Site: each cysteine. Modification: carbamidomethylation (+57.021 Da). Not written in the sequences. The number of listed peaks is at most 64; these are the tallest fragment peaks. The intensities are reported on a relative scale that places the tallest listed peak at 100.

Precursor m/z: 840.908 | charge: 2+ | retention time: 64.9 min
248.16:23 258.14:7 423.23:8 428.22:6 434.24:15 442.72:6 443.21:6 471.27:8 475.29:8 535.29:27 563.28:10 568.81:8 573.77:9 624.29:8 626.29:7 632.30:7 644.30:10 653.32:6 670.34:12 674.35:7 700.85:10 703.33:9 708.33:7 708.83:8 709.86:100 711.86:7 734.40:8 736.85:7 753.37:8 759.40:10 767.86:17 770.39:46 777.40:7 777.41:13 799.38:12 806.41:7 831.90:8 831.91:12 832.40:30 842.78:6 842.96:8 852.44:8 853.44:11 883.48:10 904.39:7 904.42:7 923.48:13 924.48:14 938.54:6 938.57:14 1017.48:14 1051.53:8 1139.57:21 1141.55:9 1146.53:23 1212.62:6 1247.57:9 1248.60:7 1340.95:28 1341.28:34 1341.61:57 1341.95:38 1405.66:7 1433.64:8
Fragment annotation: 248.16 is y2, 434.24 is y3, 535.29 is y4, 777.41 is y6, 709.86 is y11^2, 904.39 is b7, 1017.48 is b8, 1146.53 is b9, 573.77 is b9^2, 1247.57 is b10, 624.29 is b10^2, 1433.64 is b11, 767.86 is b12^2, 759.40 is y6-H2O, 700.85 is y11-H2O^2, 708.33 is b11-H2O^2, 1405.66 is a11, 831.90 is precursor-H2O^2, 832.40 is precursor-NH3^2, 708.83 is b11-H2O^2 13C
Rank 1: FDCPIRDIETWTK 0.99
Mods: only the fixed ones; Elemental formula: C75H113N19O23S

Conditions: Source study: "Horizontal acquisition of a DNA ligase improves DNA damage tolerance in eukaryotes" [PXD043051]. The specimen is from Adineta vaga. The digesting enzyme was trypsin. Spectrometer: timsTOF Pro.